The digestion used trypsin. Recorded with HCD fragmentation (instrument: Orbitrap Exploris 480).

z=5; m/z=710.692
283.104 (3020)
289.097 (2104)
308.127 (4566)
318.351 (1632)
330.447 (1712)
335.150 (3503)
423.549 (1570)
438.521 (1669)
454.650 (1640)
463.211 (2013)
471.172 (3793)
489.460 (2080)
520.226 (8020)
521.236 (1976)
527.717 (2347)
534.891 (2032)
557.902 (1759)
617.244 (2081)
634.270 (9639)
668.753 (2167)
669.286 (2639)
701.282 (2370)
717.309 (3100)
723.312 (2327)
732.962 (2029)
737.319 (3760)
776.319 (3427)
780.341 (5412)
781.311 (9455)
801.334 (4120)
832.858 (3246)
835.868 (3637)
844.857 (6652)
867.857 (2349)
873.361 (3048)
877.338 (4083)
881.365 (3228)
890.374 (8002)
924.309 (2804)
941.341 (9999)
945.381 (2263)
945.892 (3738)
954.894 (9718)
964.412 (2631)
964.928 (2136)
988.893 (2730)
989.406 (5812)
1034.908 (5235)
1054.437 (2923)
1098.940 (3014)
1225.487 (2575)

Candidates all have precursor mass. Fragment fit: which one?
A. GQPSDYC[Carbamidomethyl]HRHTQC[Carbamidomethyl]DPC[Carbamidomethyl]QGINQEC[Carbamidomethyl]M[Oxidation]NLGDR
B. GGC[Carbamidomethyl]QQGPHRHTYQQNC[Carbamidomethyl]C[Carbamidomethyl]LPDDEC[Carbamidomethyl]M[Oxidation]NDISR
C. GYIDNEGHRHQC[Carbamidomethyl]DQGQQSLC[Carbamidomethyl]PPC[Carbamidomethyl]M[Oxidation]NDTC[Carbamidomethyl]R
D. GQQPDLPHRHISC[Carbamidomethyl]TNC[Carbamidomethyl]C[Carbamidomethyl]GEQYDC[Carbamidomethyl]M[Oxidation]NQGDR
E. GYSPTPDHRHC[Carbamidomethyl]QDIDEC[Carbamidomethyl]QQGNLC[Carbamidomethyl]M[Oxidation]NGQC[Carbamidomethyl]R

Choose E, GYSPTPDHRHC[Carbamidomethyl]QDIDEC[Carbamidomethyl]QQGNLC[Carbamidomethyl]M[Oxidation]NGQC[Carbamidomethyl]R. b and y ion matches: 2 for A, 0 for B, 1 for C, 0 for D and 18 for E.

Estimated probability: 99%
Ion assignments: 289.097 [int(C[Carbamidomethyl]Q)] | 308.127 [b3] | 335.150 [y2] | 463.211 [y3] | 471.172 [y7 2+] | 520.226 [y4] | 527.717 [y8 2+] | 617.244 [y5-NH3] | 634.270 [y5] | 668.753 [y11-NH3 2+] | 717.309 [y6-CH4SO] | 732.962 [b18 3+] | 776.319 [b13 2+] | 781.311 [y6] | 832.858 [b14 2+] | 877.338 [y14-NH3 2+] | 881.365 [b15-H2O 2+] | 890.374 [b15 2+] | 924.309 [y7-NH3] | 941.341 [y7] | 945.892 [b16-H2O 2+] | 954.894 [b16 2+] | 1034.908 [b17 2+] | 1054.437 [y8] | 1098.940 [b18 2+] | 1225.487 [y10]